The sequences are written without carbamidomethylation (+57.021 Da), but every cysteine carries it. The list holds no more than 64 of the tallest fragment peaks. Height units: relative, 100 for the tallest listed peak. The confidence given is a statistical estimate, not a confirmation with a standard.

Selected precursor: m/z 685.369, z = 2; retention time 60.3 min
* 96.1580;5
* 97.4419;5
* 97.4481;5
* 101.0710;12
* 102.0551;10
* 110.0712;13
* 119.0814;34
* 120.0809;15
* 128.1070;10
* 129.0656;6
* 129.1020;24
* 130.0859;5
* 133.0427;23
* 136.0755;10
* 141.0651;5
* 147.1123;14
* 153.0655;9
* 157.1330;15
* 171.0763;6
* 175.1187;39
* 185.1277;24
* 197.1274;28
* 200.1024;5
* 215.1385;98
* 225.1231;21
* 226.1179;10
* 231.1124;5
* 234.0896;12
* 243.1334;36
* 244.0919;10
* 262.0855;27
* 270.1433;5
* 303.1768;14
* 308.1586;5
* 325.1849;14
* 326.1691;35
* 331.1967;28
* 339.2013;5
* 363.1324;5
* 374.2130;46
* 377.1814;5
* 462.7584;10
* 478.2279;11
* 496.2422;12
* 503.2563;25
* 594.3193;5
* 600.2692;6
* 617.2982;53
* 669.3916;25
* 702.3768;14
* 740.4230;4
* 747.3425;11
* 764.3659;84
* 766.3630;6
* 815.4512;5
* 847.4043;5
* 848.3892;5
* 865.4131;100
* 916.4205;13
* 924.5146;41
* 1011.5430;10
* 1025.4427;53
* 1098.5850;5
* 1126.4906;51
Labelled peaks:
- 147.1123: y1
- 331.1967: y3
- 669.3916: y6
- 740.4230: y7
- 924.5146: y9
- 462.7584: y9++
- 1011.5430: y10
- 1098.5850: y11
- 185.1277: b2
- 129.1020: y1-H2O
- 130.0859: y1-NH3
- 157.1330: a2
- 101.0710: Q immonium
First choice: LASSSPSAPQLPSK, probability 90%
Elemental formula: C59H100N16O21 | Calculated mass: 1368.7249 Da | Intensity explained: 17% | Bond coverage: 8 of 13 | Organism: Mus musculus | Measured neutral mass: 1368.723 Da | Residues the ladder does not order: L1-A2, P6-S7, P9-L11, P12-S13
Probable co-eluting peptide: ELTCTFNEAQR, 2+, precursor 684.81. Ions: y1 175.1187, b2 243.1334, y2 303.1768, y3 374.2130, y4 503.2563, y5 617.2982, y6 764.3659, y7 865.4131, y8 1025.4427, y9 1126.4906

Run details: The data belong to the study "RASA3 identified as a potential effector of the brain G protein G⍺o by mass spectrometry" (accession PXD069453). The biological source of the sample is Mus musculus. Sample details: material: whole brain lysate immunoprecipitate; treatment: control IgG IP; extract: gel plug in-gel tryptic digest. The digest was prepared with trypsin. Measured on Q Exactive Plus (HCD).